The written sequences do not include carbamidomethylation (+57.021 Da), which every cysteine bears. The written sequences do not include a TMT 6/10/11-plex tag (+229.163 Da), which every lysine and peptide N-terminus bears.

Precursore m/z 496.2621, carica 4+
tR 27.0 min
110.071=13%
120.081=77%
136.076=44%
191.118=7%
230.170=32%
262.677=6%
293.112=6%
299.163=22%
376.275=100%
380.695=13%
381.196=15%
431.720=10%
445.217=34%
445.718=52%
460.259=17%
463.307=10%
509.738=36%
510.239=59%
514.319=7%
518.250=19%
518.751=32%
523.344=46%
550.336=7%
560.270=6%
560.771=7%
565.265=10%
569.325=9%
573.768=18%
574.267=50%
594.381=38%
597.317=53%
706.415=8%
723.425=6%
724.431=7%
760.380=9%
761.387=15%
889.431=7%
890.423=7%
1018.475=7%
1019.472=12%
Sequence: TEHYEEQIEAFK 0.99
Modifications: only the fixed ones
Calculated monoisotopic mass: 1981.0199 Da
Precursor mass error: -0.3 ppm
Bond coverage: 10 of 11
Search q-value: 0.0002
Protein: Complement component C9 (C9, P02748)
Residues: 214-225
Residues the ladder does not order: T1-E2
Identified fragments: immonium H (110.07), immonium F (120.08), immonium Y (136.08), whole tag (230.17), internal-YE (293.11), b3++ (299.16), y1 (376.28), b4++ (380.70), b5++ (445.22), b2 (460.26), b6++ (509.74), y2 (523.34), a3 (569.33), b7++ (573.77), y3 (594.38), b3 (597.32), y4 (723.43), b4 (760.38), b5 (889.43), b6 (1018.48)

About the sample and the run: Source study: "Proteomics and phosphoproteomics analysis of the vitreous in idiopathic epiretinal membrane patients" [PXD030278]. Sample organism: Homo sapiens. The sample: material: vitreous humor. The peptides result from digestion with trypsin. Fragment spectra were generated by HCD and measured on Orbitrap Exploris 480.